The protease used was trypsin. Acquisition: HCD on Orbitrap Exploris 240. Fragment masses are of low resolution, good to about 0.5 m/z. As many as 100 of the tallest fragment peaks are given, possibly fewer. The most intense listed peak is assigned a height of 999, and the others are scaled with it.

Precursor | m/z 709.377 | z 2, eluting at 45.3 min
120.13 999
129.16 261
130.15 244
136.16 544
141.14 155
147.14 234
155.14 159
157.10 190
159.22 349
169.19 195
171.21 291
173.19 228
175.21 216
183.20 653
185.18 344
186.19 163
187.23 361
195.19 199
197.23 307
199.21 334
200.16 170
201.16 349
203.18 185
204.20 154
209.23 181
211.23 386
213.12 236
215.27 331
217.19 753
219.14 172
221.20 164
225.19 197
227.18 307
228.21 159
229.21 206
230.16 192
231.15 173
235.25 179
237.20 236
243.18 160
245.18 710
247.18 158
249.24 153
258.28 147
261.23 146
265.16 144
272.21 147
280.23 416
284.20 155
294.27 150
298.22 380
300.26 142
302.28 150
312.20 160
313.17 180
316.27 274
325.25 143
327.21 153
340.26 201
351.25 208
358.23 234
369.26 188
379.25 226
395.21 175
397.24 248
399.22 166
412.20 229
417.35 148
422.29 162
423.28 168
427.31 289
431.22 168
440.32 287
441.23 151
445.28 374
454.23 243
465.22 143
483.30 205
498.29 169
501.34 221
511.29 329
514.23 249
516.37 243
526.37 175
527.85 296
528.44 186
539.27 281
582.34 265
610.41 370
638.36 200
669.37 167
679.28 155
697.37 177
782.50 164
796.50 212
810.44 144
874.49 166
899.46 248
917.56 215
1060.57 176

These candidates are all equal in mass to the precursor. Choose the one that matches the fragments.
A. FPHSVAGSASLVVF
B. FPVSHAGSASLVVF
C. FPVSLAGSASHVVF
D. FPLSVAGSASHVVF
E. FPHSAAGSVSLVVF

Best fit: D
Matches among the b and y ions: 4 for A, 5 for B, 7 for C, 9 for D and 4 for E.

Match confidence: 99%
Labelled peaks:
  217.19 a2
  245.18 b2
  445.28 b4
  227.18 b2-H2O
  427.31 b4-H2O
  899.46 b10-H2O
  516.37 a5
  358.23 b3
  501.34 y4
  917.56 b10
  483.30 y4-H2O
  340.26 b3-H2O
  1060.57 y11
  526.37 b5-H2O
  874.49 y9
  247.18 y2-H2O
  417.35 a4
  265.16 y2